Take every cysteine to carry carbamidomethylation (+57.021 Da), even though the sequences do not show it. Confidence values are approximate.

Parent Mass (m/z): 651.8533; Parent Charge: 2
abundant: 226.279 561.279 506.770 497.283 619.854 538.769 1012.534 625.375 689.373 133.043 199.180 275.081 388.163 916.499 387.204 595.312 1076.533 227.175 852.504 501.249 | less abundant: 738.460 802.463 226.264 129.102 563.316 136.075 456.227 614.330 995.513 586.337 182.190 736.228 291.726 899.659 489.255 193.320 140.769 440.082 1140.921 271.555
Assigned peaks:
561.28 y5
689.37 y6 +K
802.46 y7 +L
916.50 y8 +N
1076.53 y9 +C
538.77 y9^2
595.31 y10^2 +L
227.18 b2 +LL
387.20 b3 +C
501.25 b4 +N
614.33 b5 +L
497.28 y5-CH4SO
625.38 y6-CH4SO
738.46 y7-CH4SO
852.50 y8-CH4SO
1012.53 y9-CH4SO
506.77 y9-CH4SO^2
563.32 y10-CH4SO^2
199.18 a2
586.34 a5
619.85 precursor-CH4SO^2
388.16 LCN internal
133.04 imm C(cam)
Best hit: LLCNLKPAAM[Oxidation]R
Confidence: 98%
Mods: oxidation on M10 | Molecular formula: C55H99N17O15S2 | Intensity explained: 74% | Source protein: methionine--tRNA ligase (CHLRE_02g087950v5, A0A2K3E124) | Neutral mass: 1301.692 Da | Specificity: one end was not made by the enzyme | Order taken from the database: P7-R11

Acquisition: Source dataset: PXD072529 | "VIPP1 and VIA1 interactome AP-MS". The study covers Synechocystis sp. PCC 6803 and Chlamydomonas reinhardtii. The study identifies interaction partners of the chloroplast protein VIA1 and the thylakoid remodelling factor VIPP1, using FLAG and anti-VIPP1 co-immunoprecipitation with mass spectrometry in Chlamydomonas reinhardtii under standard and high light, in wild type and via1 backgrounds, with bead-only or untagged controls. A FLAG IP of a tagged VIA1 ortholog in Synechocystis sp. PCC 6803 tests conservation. Recorded for this sample: extract: co-immunoprecipitation eluate, in-gel trypsin digest. enzyme=trypsin. These are HCD spectra.